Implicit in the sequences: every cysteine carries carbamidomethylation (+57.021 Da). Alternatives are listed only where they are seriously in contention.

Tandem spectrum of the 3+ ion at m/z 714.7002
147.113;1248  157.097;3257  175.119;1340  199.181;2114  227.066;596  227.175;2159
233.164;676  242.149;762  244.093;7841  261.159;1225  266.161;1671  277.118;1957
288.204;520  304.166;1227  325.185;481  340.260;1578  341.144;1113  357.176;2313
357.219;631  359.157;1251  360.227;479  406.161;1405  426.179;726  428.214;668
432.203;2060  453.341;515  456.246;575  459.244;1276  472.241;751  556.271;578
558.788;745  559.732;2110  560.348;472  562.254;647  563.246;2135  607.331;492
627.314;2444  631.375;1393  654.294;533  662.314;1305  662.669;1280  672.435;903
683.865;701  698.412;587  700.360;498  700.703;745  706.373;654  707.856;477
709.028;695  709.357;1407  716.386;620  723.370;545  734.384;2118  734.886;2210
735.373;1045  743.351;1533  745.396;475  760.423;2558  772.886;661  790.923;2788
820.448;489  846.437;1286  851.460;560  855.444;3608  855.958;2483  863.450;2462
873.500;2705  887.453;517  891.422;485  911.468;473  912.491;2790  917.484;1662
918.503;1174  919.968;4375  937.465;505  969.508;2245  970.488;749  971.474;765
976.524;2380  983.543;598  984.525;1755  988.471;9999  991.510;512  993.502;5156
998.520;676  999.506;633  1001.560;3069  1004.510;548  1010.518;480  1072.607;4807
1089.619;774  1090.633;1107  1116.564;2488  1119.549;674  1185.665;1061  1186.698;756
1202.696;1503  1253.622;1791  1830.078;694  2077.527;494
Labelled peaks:
- y1 +R, 175.119
- y3 +PC, 432.203
- y4 +M, 563.246
- y5 +V, 662.314
- y7 +TQ, 891.422
- y8 +P, 988.471
- y9 +K, 1116.564
- y9²⁺, 558.788
- y10 +H, 1253.622
- y10²⁺, 627.314
- y11²⁺ +L, 683.865
- y12²⁺ +T, 734.384
- y13²⁺ +L, 790.923
- y14²⁺ +E, 855.444
- y15²⁺ +E, 919.968
- y16²⁺ +F, 993.502
- y16³⁺, 662.669
- b1 +[Carbamyl]-I, 157.097
- b2 +F, 304.166
- b4 +EE, 562.254
- b14²⁺, 855.958
- y14-H2O²⁺, 846.437
- y15-NH3²⁺, 911.468
- parent-NH3³⁺, 709.028
- internal-FEE, 406.161
- parent-NH3³⁺ 13C, 709.357
- y12²⁺ 13C, 734.886
Suggested sequence: [Carbamyl]-IFEELTLHKPTQVMPCR (0.99)
PTMs: carbamylation on the N-terminus
Chemical formula: C94H152N26O27S2
Theoretical neutral mass: 2141.0762 Da
Matched intensity: 40%
Bond coverage: 14 of 16
Measured neutral mass: 2141.079 Da

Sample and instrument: In terms of species, the sample is from Homo sapiens. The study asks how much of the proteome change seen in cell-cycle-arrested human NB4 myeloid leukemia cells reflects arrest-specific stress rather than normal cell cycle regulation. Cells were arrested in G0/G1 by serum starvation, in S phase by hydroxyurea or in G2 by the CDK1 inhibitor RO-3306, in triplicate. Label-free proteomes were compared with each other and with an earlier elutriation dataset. Conditions of this sample: strain: NB4; material: cells; medium: RPMI-1640; method: label-free nanoLC-MS/MS, Q Exactive, Top10 HCD. Digested with trypsin. Fragmentation | HCD.